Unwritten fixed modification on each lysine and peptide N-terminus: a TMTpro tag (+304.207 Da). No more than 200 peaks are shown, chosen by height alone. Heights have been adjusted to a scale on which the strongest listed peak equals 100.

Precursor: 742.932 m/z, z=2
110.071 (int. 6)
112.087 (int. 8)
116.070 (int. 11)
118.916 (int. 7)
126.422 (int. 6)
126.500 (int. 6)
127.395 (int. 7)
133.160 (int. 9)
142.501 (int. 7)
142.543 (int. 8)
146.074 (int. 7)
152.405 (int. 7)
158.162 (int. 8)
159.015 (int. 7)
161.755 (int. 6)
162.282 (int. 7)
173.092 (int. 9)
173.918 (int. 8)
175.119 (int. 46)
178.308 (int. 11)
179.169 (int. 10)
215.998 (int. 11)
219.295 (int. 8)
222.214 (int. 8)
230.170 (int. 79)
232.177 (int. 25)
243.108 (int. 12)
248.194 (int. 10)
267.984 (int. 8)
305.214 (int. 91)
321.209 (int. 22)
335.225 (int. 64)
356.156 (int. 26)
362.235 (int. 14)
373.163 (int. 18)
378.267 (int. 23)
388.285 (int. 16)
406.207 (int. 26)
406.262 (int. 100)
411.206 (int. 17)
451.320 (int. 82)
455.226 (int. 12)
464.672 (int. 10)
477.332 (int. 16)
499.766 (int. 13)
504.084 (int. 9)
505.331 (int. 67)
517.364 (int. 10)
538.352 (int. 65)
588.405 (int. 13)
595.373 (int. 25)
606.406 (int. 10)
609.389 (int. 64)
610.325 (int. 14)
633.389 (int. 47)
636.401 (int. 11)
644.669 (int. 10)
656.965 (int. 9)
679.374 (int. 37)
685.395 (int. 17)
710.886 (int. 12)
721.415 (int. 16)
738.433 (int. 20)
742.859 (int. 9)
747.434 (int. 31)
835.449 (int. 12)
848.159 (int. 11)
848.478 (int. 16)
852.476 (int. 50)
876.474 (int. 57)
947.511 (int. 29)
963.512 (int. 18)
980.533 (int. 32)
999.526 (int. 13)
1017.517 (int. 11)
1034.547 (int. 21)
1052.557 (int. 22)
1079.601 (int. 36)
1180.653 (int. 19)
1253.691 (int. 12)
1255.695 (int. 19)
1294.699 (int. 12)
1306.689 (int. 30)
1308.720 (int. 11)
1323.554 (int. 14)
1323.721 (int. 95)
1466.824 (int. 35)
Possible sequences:
  TVQNEASK, 99%
Mods: only the fixed ones | Theoretical neutral mass: 1483.8492 Da | Share of listed intensity explained: 46% | Bonds covered: 7 of 7 | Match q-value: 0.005 | From protein: Fibrinogen beta chain (Fgb, Q8K0E8) | Position in protein: 350-357 | Taxon: Mus musculus | Peptide ends: one end was not made by the enzyme | Residues the ladder does not order: none
Peak identities: 451.320 y1, 538.352 y2, 609.389 y3, 738.433 y4, 852.476 y5, 980.533 y6, 1079.601 y7, 406.262 b1, 505.331 b2, 633.389 b3, 747.434 b4, 876.474 b5, 947.511 b6, 1034.547 b7, 835.449 y5-NH3, 963.512 y6-NH3, 1017.517 b7-NH3, 378.267 a1, 477.332 a2, 848.478 a5, 243.108 internal-QN, 305.214 whole tag

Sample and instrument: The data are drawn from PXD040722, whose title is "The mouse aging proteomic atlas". The sample derives from Mus musculus. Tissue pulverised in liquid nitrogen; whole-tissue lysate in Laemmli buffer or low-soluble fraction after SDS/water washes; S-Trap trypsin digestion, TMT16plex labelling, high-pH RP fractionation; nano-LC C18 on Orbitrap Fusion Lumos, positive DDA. Recorded for this sample: strain: C57BL/6J; genotype: wild type; mixed in run: ages 6, 15, 24 and 30 months. Digestion was done with trypsin. The spectra were recorded on Orbitrap Fusion Lumos.